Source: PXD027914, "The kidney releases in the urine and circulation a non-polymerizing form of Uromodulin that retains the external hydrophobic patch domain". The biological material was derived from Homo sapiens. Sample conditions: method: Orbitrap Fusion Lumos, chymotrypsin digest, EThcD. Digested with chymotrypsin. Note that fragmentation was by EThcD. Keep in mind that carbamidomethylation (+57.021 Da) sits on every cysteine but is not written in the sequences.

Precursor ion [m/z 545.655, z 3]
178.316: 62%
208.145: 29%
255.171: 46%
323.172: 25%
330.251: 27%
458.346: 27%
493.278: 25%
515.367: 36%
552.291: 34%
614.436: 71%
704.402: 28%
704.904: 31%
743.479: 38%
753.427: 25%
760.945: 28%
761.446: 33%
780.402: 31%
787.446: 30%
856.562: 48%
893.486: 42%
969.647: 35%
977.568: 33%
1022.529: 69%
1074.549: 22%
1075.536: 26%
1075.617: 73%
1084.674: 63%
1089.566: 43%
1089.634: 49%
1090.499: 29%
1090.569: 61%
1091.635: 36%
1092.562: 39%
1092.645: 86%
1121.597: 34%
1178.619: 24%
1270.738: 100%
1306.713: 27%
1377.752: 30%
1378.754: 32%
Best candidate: IKAKGVEILDEGHIL
Estimated confidence: 99%
Elemental formula: C74H127N19O22
Intensity explained: 56%
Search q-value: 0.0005
From protein: Hemicentin-1 (HMCN1, Q96RW7)
What each peak is: c3 at 330.251 | c4 at 458.346 | c5 at 515.367 | z5 at 552.291 | c6 at 614.436 | c13^2 at 704.402 | c13^2+i at 704.904 | c7 at 743.479 | z14^2 at 753.427 | c14^2 at 760.945 | c14^2+i at 761.446 | z7 at 780.402 | c8 at 856.562 | z8 at 893.486 | c9 at 969.647 | z9 at 1022.529 | c10 at 1084.674 | z10 at 1121.597 | z11 at 1178.619 | c12 at 1270.738 | z12 at 1306.713 | z13 at 1377.752 | z13+H at 1378.754